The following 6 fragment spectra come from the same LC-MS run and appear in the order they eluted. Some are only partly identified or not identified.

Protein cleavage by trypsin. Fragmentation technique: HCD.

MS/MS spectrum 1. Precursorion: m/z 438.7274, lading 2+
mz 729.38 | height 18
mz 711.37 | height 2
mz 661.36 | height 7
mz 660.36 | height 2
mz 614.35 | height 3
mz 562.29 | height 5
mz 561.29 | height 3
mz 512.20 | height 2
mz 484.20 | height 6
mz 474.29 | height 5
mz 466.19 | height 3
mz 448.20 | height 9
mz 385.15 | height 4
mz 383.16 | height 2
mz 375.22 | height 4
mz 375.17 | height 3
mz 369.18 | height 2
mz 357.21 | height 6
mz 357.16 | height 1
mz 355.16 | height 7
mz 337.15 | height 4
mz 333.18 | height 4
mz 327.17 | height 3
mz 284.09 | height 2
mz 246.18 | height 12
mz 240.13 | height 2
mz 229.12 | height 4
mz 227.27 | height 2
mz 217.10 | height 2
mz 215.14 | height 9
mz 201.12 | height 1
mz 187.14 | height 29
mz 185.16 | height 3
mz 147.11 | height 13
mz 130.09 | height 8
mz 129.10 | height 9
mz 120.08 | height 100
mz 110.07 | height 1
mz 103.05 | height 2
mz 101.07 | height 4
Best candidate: FDGT(-h2o)VEVK, about even; alternatively FD(-h2o)GTVEVK, less likely
Marked peaks under the best match: imm(F) = 120.08, y1-H2O = 129.10, y1-NH3 = 130.09, y1 = 147.11, internal VE-CO = 201.12, internal VE = 229.12, internal GT(-h2o)V = 240.13, y2 = 246.18, internal DGT(-h2o)V = 355.16, y3-H2O = 357.21, internal GT(-h2o)VE = 369.18, y3 = 375.22, b4-H2O = 385.15, y4 = 474.29, y6 = 614.35, y7-H2O = 711.37, y7 = 729.38

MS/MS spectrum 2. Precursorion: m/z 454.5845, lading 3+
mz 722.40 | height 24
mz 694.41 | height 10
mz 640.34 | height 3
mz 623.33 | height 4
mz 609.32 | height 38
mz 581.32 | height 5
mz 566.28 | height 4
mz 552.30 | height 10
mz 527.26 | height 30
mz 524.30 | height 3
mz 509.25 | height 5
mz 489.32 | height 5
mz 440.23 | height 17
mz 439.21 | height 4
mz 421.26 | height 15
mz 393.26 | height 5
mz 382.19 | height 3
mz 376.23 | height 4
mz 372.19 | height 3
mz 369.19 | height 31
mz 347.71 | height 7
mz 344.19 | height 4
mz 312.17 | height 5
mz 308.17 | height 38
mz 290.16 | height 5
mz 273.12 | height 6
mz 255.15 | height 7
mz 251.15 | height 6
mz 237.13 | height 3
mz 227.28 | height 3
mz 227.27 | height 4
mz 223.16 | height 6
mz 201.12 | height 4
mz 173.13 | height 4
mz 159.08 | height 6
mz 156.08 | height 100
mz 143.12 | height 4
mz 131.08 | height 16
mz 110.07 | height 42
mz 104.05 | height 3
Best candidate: AVHIMGLLSAGGVH, almost certain
Intensity explained: 92%
Bond coverage: 11 of 13
Marked peaks: imm(M) = 104.05, imm(H) = 110.07, internal SA-CO = 131.08, a2 = 143.12, y1 = 156.08, internal SA = 159.08, internal LS-CO = 173.13, internal LS = 201.12, internal HI-CO = 223.16, y2-H2O = 237.13, internal HI = 251.15, y2 = 255.15, internal SAGG = 273.12, b3-H2O = 290.16, b3 = 308.17, y3 = 312.17, y4 = 369.19, internal HIM = 382.19, a4 = 393.26, b4 = 421.26, internal HIMG = 439.21, y5 = 440.23, y6-H2O = 509.25, a5 = 524.30, y6 = 527.26, b5 = 552.30, a6 = 581.32, b6 = 609.32, y7 = 640.34, a7 = 694.41, b7 = 722.40

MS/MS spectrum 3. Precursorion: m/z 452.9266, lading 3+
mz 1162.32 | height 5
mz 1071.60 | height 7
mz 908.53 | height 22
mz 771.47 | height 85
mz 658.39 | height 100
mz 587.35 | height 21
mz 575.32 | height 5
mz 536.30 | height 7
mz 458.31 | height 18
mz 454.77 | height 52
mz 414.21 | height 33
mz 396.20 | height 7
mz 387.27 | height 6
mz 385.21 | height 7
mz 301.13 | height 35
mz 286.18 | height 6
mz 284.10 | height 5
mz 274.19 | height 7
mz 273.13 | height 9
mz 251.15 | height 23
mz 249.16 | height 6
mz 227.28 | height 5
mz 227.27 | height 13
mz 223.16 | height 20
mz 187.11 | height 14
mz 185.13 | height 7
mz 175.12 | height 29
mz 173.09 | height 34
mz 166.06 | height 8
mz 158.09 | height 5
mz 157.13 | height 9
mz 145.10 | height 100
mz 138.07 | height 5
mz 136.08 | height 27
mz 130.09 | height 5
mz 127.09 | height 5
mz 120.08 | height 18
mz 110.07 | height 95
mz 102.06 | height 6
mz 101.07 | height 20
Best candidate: TALYHIAEALVR, almost certain
Intensity explained: 86%
Bond coverage: 10 of 11
Marked peaks: imm(E) = 102.06, imm(H) = 110.07, imm(Y) = 136.08, a2 = 145.10, internal AL-CO = 157.13, y1-NH3 = 158.09, b2 = 173.09, y1 = 175.12, internal AL = 185.13, internal HI-CO = 223.16, internal HI = 251.15, internal YH-CO = 273.13, y2 = 274.19, b3 = 286.18, internal YH = 301.13, internal IAEA = 385.21, y3 = 387.27, internal LYH = 414.21, y8^2 = 454.77, y4 = 458.31, y9^2 = 536.30, y5 = 587.35, y6 = 658.39, y7 = 771.47, y8 = 908.53, y9 = 1071.60

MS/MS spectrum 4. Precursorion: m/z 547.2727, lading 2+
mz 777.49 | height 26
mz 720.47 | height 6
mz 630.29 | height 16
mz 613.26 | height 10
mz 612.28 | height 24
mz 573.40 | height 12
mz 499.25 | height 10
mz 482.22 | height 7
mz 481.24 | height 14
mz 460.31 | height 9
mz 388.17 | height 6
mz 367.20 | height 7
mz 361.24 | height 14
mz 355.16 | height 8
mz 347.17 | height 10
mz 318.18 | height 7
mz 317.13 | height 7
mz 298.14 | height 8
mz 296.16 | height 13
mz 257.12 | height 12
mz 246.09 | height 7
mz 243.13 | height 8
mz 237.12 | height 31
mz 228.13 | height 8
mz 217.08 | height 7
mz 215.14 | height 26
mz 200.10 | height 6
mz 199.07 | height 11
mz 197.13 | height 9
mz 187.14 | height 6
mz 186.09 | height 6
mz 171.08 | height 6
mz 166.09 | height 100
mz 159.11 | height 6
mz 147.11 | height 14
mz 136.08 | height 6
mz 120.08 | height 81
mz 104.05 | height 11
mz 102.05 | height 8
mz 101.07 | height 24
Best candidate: ELAANMVQAF, almost certain
Intensity explained: 74%
Bond coverage: 5 of 9
Marked peaks: imm(Q) = 101.07, a1 = 102.05, imm(M) = 104.05, imm(F) = 120.08, y1 = 166.09, internal AN = 186.09, internal QA = 200.10, a2 = 215.14, internal VQ = 228.13, y2 = 237.12, b2 = 243.13, internal NM = 246.09, internal AAN = 257.12, b3-H2O = 296.16, internal ANM = 317.13, y3-H2O = 347.17, b4-H2O = 367.20, internal AANM = 388.17, b5-H2O = 481.24, b5-NH3 = 482.22, b5 = 499.25, b6-H2O = 612.28, b6-NH3 = 613.26, b6 = 630.29

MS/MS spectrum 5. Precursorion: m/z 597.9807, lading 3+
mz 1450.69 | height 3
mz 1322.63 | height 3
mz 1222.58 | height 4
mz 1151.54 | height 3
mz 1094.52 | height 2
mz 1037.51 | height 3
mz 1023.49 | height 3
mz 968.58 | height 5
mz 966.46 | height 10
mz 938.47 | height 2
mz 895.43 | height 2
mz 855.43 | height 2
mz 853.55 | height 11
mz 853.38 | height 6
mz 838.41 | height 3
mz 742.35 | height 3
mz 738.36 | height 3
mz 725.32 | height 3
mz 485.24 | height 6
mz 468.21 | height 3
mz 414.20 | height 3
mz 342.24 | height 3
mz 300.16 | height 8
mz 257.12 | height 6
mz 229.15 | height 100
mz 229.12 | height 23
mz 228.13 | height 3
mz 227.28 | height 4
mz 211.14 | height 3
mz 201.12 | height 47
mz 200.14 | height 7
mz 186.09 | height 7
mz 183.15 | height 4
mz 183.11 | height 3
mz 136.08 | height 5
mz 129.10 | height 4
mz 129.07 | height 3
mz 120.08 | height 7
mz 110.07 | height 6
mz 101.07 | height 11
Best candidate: DLANALDTSHGVGAQLPL, highly likely
Intensity explained: 70%
Bond coverage: 7 of 17
Marked peaks: imm(Q) = 101.07, imm(H) = 110.07, internal GA = 129.07, internal AN = 186.09, a2 = 201.12, y2-H2O = 211.14, internal VGA = 228.13, b2 = 229.12, y2 = 229.15, internal ANA = 257.12, b3 = 300.16, y3 = 342.24, b4 = 414.20, b5-NH3 = 468.21, b5 = 485.24, b14 = 1322.63, b15 = 1450.69

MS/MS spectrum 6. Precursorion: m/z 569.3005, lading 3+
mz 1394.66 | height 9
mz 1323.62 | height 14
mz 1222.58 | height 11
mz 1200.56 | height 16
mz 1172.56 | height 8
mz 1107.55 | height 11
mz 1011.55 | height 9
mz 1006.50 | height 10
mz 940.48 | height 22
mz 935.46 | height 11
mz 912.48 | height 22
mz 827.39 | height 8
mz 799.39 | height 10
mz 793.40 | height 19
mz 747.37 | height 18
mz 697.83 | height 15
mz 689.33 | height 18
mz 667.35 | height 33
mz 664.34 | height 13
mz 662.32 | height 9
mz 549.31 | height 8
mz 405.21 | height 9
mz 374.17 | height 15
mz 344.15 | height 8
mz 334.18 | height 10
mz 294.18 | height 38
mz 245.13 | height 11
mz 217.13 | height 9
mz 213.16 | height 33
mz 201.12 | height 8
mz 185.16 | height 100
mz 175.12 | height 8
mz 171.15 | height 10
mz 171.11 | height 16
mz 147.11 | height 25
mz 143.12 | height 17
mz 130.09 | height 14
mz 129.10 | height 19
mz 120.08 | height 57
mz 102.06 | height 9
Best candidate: no reliable match